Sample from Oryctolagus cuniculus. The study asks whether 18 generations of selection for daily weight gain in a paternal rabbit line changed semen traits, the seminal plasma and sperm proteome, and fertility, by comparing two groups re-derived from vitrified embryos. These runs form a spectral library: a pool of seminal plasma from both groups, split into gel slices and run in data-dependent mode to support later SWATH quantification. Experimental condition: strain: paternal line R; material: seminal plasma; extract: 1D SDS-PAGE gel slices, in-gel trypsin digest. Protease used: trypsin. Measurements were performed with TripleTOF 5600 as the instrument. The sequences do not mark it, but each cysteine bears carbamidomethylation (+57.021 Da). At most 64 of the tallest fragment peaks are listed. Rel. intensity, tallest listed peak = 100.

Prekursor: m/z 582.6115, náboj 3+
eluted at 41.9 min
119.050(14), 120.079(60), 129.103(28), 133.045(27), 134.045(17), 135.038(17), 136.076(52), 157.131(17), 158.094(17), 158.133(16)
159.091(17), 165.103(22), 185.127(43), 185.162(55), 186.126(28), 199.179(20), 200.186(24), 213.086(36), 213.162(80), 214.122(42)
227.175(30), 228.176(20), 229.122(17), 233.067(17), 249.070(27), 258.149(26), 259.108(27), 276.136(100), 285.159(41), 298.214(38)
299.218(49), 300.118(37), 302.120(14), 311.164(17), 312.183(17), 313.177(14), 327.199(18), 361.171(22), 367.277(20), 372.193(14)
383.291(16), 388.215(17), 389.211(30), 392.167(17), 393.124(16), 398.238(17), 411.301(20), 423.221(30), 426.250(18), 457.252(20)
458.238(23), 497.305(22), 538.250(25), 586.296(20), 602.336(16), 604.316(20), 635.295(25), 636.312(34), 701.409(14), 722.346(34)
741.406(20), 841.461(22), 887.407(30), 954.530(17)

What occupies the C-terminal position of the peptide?
Lysine (K).

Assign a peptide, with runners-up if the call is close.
{"FQLVNVCYSPDFEK": "99%"}

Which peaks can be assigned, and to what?
| m/z | ion |
|---|---|
| 120.079 | imm F |
| 129.103 | y1-H2O |
| 136.076 | imm Y |
| 258.149 | y2-H2O |
| 259.108 | b2-NH3 |
| 276.136 | b2 |
| 300.118 | int. SPD |
| 372.193 | b3-NH3 |
| 389.211 | b3 |
| 423.221 | y3 |
| 538.250 | y4 |
| 602.336 | b5 |
| 635.295 | y5 |
| 701.409 | b6 |
| 722.346 | y6 |

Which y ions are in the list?
y3, y4, y5 and y6.

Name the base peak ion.
At m/z 276.136 the ion is b2, which denotes the first 2 residues (FQ), charge 1+.